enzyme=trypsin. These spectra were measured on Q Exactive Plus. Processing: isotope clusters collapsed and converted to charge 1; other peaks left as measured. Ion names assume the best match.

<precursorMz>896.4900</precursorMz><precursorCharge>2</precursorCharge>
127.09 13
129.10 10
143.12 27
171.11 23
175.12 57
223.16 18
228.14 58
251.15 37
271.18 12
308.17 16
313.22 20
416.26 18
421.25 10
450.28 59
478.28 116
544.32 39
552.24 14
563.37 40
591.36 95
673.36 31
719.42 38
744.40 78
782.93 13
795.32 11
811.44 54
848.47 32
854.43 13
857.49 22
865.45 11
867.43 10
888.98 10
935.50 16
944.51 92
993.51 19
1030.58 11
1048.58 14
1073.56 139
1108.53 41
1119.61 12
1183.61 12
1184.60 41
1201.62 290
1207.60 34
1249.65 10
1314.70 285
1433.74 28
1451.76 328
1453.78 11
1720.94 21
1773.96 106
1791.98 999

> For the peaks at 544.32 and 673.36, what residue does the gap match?
That is a gap of 129.04, so it matches glutamate (E) (residue mass 129.04).

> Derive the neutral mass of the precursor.
1790.965 Da; that is (m/z − 1.00728) times 2.

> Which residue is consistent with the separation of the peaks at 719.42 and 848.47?
Subtraction gives 129.05, which matches the residue mass of glutamate (E) (129.04).

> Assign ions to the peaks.
175.12: y1 +R; 416.26: y4 +GAL; 544.32: y5 +Q; 673.36: y6 +E; 744.40: y7 +A; 857.49: y8 +I; 944.51: y9 +S; 1073.56: y10 +E; 1201.62: y11 +Q; 1314.70: y12 +L; 1451.76: y13 +H; 782.93: y14++ +L; 811.44: y15++ +G; 1720.94: y16 +V; 171.11: b2 +AV; 228.14: b3 +G; 478.28: b5 +LH; 591.36: b6 +L; 719.42: b7 +Q; 848.47: b8 +E; 935.50: b9 +S; 1048.58: b10 +I; 1119.61: b11 +A; 1433.74: b14 +EQG; 271.18: y2-NH3; 1183.61: y11-H2O; 1184.60: y11-NH3; 1030.58: b10-H2O; 143.12: a2; 450.28: a5; 563.37: a6; 1791.98: parent; 223.16: internal LH-CO; 251.15: internal LH; 308.17: internal GLH; 421.25: internal GLHL

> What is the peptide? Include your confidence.
AVGLHLQESIAEQGALR - 99%

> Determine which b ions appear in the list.
b2, b3, b5, b6, b7, b8, b9, b10, b11 and b14.

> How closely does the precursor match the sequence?
With a calculated m/z of 896.4892, the error comes to +0.9 ppm.